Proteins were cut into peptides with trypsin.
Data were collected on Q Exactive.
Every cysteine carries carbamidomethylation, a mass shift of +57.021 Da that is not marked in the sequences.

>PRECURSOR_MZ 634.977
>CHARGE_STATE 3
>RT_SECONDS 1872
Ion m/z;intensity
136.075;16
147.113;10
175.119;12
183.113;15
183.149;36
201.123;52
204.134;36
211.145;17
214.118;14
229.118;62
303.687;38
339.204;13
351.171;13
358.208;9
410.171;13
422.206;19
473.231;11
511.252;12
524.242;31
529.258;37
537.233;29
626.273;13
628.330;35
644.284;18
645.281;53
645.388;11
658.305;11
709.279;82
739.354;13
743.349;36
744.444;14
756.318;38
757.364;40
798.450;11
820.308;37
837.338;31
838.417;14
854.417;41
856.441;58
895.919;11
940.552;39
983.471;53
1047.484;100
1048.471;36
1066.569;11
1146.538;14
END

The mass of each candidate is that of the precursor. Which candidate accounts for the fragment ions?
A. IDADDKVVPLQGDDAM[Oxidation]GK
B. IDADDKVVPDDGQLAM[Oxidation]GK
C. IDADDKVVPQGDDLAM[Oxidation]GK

IDADDKVVPLQGDDAM[Oxidation]GK, option A.

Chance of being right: 99%
What each peak is: 1047.484: y10+, 709.279: y7+, 229.118: b2+, 856.441: b8+, 645.281: y7-CH4SO+, 201.123: a2+, 757.364: b7+, 820.308: y8-NH3+, 183.149: int(PL-CO), 204.134: y2+, 524.242: y10++, 837.338: y8+, 537.233: y5+, 422.206: y4+, 211.145: int(PL), 1146.538: y11+, 339.204: int(PLQ), 351.171: y3+, 410.171: y8-H2O++, 739.354: b7-H2O+, 511.252: int(PLQGD), 658.305: b6+, 473.231: y5-CH4SO+, 1066.569: b10+, 147.113: y1+, 358.208: y4-CH4SO+